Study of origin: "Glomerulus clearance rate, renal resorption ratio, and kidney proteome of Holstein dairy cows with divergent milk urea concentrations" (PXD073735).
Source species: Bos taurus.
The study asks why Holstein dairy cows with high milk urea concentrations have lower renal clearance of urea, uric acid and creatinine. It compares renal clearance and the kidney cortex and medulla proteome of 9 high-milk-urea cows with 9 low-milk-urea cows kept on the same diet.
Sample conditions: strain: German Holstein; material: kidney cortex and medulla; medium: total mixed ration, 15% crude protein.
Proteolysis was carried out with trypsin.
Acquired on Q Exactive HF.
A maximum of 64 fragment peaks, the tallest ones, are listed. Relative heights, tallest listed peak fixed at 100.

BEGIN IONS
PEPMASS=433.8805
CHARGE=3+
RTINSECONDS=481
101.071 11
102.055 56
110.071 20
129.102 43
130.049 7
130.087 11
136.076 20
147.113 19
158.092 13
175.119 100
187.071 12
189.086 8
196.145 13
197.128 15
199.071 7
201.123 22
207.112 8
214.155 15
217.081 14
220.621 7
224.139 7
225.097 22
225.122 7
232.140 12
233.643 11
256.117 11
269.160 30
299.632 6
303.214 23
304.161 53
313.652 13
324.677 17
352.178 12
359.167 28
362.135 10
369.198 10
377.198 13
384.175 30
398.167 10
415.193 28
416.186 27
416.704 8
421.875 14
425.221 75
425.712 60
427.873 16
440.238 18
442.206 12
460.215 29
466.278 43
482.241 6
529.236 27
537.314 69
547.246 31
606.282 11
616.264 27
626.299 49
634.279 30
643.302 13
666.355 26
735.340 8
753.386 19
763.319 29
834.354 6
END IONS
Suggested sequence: RSDTSSEAYKR
Match probability: 99%
Calculated monoisotopic mass: 1298.6215 Da | Matched intensity: 50% | Bonds covered: 8 of 10 | Organism: Bos taurus | Observed mass: 1298.620 Da | Stretches of unproven order: R1-D3
Marked peaks: 102.055 (imm. E), 136.076 (imm. Y), 158.092 (y1-NH3), 175.119 (y1), 189.086 (int TS), 199.071 (int DT-H2O), 217.081 (int DT), 233.643 (y3^2+), 269.160 (y4^2+), 303.214 (y2), 324.677 (y5-H2O^2+), 359.167 (b3), 377.198 (y6^2+), 427.873 (prec-H2O^3+), 442.206 (b4-H2O), 460.215 (b4), 466.278 (y3), 529.236 (b5-H2O), 537.314 (y4), 547.246 (b5), 606.282 (a6), 616.264 (b6-H2O), 634.279 (b6), 666.355 (y5), 753.386 (y6), 763.319 (b7), 834.354 (b8)